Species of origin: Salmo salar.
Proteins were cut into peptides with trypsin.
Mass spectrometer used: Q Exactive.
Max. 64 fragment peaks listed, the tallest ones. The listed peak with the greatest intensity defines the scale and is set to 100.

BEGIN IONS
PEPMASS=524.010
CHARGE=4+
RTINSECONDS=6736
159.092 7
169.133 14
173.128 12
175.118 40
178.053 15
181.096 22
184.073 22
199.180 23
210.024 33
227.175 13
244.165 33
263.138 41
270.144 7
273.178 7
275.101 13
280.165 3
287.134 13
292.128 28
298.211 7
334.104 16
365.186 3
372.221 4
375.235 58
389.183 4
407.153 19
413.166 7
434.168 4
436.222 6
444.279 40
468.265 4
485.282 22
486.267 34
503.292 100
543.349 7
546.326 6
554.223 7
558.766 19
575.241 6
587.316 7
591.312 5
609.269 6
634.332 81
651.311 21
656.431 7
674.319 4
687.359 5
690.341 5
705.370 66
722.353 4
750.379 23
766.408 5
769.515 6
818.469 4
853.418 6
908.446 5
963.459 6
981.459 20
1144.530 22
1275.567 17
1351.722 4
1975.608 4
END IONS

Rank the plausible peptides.
YQDFLGKEYMIAMQSLR (prob. 99%)

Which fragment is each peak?
175.118 -> y1+, 275.101 -> b2-NH3+, 292.128 -> b2+, 375.235 -> y3+, 407.153 -> b3+, 485.282 -> y4-H2O+, 486.267 -> y4-NH3+, 503.292 -> y4+, 554.223 -> b4+, 634.332 -> y5+, 687.359 -> y6-H2O+, 705.370 -> y6+, 963.459 -> b8-H2O+, 981.459 -> b8+, 1144.530 -> b9+, 1275.567 -> b10+

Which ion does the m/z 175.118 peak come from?
The peak at m/z 175.118 is assigned to y1+, which represents the last residue (R), charge 1+.

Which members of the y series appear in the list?
y1, y3, y4, y5 and y6.

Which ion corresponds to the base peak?
The ion y4+ accounts for m/z 503.292: the last 4 residues (QSLR), charge 1+.

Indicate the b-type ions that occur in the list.
b2, b3, b4, b8, b9 and b10.